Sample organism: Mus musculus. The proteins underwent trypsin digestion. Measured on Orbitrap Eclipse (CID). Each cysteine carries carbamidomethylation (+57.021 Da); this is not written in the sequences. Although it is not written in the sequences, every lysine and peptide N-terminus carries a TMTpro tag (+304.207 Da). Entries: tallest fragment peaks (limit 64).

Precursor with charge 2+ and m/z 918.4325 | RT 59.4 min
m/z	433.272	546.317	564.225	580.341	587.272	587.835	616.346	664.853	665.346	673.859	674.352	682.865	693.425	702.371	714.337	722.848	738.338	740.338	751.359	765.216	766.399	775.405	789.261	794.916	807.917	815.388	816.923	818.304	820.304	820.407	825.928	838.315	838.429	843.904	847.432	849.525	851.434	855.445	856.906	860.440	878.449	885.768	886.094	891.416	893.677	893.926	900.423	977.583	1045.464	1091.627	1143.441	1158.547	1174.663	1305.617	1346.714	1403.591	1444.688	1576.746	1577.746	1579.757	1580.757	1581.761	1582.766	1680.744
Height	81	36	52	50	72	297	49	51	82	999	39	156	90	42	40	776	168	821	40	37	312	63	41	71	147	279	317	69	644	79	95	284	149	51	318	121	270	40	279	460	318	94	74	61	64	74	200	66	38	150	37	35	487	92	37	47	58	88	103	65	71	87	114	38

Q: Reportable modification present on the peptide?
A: Modified: yes (phosphorylation on T7).

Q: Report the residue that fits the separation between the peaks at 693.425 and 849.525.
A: Delta = 156.100; match: arginine (R) (residue mass 156.101).

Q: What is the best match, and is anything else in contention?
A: QFLRQNT(ph)GDGQTS - 99%

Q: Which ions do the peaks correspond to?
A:
* 433.272 = b1
* 546.317 = b6(2+)
* 564.225 = y6
* 580.341 = b2
* 587.835 = b7-98(2+)
* 616.346 = b8-98(2+)
* 673.859 = b9-98(2+)
* 693.425 = b3
* 702.371 = b10-98(2+)
* 714.337 = b9-17(2+)
* 722.848 = b9(2+)
* 751.359 = b10(2+)
* 766.399 = b11-98(2+)
* 815.388 = b11(2+)
* 816.923 = b12-98(2+)
* 849.525 = b4
* 856.906 = b12-18(2+)
* 977.583 = b5
* 1045.464 = y10-98
* 1091.627 = b6
* 1143.441 = y10
* 1158.547 = y11-98
* 1174.663 = b7-98
* 1305.617 = y12-98
* 1346.714 = b9-98
* 1403.591 = y12
* 1444.688 = b9

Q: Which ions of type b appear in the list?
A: b1, b2, b3, b4, b5, b6, b9, b10 and b11.

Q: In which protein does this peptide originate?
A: Golgi apparatus membrane protein TVP23 homolog B (Tvp23b, Q9D8T4), residues 193 to 205.